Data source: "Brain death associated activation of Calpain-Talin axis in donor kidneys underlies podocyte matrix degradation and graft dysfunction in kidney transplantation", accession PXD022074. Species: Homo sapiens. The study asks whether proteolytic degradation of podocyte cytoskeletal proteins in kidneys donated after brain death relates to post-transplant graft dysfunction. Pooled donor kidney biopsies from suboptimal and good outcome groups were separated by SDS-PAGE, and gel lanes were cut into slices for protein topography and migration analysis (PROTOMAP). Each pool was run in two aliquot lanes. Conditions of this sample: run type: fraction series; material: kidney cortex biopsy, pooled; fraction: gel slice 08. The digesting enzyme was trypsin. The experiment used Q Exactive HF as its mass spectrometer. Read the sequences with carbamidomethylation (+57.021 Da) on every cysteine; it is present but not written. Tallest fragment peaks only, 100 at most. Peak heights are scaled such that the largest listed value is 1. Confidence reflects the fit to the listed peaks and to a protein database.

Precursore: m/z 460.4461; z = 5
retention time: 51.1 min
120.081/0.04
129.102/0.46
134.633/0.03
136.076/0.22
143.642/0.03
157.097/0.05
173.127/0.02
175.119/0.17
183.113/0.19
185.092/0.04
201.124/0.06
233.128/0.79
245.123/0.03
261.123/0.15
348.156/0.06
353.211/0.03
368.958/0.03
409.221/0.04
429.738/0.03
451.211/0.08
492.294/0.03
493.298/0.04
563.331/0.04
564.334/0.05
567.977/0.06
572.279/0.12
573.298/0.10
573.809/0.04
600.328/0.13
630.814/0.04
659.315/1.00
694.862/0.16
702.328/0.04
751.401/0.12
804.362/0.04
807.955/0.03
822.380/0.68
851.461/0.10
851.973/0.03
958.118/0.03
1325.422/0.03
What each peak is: 175.119 -> y1, 429.738 -> y6 2+, 573.298 -> y8 2+, 630.814 -> y9 2+, 694.862 -> y10 2+, 751.401 -> y11 2+, 851.461 -> y13 2+, 567.977 -> y13 3+, 600.328 -> y14 3+, 157.097 -> b2, 129.102 -> a2, 136.076 -> Y immonium
Call: GVEVDPSLIKDTWHQVYRR 99%
Mods: none
Theoretical neutral mass: 2297.1917 Da
Source protein: Dynamin-like GTPase OPA1, mitochondrial (OPA1, O60313)
Residues: 825-843
Taxon: Homo sapiens